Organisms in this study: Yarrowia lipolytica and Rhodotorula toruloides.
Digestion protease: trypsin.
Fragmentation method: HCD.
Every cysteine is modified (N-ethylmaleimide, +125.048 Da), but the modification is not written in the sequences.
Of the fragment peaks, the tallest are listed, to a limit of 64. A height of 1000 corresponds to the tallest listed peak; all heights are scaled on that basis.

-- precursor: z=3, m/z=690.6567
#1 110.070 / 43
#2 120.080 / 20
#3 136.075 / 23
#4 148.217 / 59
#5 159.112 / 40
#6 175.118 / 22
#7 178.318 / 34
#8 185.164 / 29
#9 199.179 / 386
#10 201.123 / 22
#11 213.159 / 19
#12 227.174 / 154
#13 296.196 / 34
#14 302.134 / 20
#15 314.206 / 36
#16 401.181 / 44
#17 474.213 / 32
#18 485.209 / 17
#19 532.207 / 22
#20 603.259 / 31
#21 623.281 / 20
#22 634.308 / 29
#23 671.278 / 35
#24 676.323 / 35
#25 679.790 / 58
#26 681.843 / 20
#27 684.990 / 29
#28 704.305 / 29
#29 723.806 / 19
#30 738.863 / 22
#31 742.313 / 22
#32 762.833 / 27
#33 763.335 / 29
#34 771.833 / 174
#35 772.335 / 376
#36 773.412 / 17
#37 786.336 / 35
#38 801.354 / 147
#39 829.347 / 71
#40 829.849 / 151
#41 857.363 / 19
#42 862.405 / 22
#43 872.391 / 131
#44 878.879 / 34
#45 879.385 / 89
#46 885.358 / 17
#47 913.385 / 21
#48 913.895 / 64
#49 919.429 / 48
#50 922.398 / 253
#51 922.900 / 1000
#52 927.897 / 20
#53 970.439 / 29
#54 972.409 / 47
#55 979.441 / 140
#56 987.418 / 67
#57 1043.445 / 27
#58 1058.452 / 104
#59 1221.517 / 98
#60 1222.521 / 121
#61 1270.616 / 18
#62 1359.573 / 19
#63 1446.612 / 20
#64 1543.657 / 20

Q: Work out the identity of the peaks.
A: 199.179 = a2; 922.398 = y16²⁺; 771.833 = y13²⁺; 227.174 = b2; 801.354 = y6; 872.391 = y7; 1222.521 = y10 M+1; 1058.452 = y9; 1221.517 = y10; 829.347 = y14²⁺; 987.418 = y8; 679.790 = y11²⁺; 401.181 = y6²⁺; 110.070 = Imm-H; 314.206 = b3; 671.278 = y11-NH3²⁺; 878.879 = y15²⁺; 296.196 = b3-H2O; 474.213 = y3; 603.259 = y4; 763.335 = y13-H2O²⁺ M+1; 704.305 = y5; 762.833 = y13-H2O²⁺; 136.075 = Imm-Y; 201.123 = int LS; 175.118 = y1; 913.385 = y16-H2O²⁺; 302.134 = y4²⁺; 485.209 = y8-H2O²⁺

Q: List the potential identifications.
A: LLSVDPSHYADAPTEACR (prob. 0.99)

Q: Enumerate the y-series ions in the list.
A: y1, y3, y4, y5, y6, y7, y8, y9, y10, y11, y13, y14, y15 and y16.